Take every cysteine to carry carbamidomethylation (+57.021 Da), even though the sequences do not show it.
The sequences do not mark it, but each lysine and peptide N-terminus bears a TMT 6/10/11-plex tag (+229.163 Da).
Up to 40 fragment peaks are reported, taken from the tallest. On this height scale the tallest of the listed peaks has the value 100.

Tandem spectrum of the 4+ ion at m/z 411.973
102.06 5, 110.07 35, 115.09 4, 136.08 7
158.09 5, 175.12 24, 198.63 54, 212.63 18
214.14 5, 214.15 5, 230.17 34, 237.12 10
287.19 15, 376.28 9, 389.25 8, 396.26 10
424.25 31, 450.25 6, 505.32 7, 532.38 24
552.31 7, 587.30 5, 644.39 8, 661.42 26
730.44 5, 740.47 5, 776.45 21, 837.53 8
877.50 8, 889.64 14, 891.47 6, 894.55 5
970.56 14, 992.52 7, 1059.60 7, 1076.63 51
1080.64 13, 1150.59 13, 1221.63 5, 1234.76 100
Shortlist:
1. GHAGTTDN[Deamidated]EKR 0.99
Mods: deamidation on N8; Explained intensity: 46%; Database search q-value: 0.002; Protein match: Myosin light chain kinase, smooth muscle (MYLK, Q15746); Measured neutral mass: 1643.863 Da; Stretches of unproven order: none
Peak identities:
102.06 imm. E
110.07 imm. H
158.09 y1-NH3
175.12 y1
212.63 b2^2
230.17 intact tag
287.19 b1
396.26 a2
424.25 b2
532.38 y2
552.31 b4
644.39 y3-NH3
661.42 y3
776.45 y4
891.47 y5
992.52 y6
1150.59 y8
1221.63 y9

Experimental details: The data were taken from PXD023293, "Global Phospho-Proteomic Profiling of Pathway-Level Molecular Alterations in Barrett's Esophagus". The sample analysed here came from Homo sapiens. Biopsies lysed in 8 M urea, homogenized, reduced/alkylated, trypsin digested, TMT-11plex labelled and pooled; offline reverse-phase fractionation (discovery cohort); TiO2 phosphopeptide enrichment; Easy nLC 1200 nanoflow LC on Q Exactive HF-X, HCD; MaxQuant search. Experimental condition: material: esophageal biopsy; multiplexed: Barrett's esophagus, paired adjacent normal and non-Barrett's control biopsies. The peptides come from proteins digested with trypsin. The experiment used Q Exactive HF-X as its mass spectrometer. Fragment peaks have been charge-reduced to 1+ wherever their charge could be determined.